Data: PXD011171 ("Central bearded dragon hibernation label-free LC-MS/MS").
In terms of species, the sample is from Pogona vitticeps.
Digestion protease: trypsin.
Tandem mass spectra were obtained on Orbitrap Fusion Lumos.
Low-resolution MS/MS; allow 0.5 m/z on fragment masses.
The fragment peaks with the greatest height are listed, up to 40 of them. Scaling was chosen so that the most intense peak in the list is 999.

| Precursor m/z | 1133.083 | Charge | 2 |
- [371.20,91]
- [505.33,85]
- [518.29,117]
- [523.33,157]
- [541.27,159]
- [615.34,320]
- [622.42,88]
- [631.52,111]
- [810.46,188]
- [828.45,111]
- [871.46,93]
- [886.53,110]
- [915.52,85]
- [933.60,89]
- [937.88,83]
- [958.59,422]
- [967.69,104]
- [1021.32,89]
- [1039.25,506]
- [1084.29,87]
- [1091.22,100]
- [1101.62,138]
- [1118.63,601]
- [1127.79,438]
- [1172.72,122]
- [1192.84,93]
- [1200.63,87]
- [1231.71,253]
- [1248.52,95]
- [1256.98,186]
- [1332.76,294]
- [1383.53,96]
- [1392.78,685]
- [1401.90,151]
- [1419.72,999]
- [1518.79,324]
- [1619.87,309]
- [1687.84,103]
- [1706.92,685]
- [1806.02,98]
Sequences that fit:
1. STPSSVSTVSTIC[Carbamidomethyl]PTELKAATK (secure, 99%)
Modifications: carbamidomethylation on C13 | Molecular formula: C95H165N25O36S | Theoretical neutral mass: 2264.1570 Da | Matched intensity: 61%
Peak annotations: 518.29 [y5+] | 631.52 [y6+] | 958.59 [y9+] | 1118.63 [y10+] | 1231.71 [y11+] | 1332.76 [y12+] | 1419.72 [y13+] | 1518.79 [y14+] | 1619.87 [y15+] | 810.46 [y15++] | 1706.92 [y16+] | 1806.02 [y17+] | 1039.25 [y20++] | 933.60 [b10+] | 1101.62 [y10-NH3+] | 541.27 [b6-H2O+] | 828.45 [b9-H2O+] | 915.52 [b10-H2O+]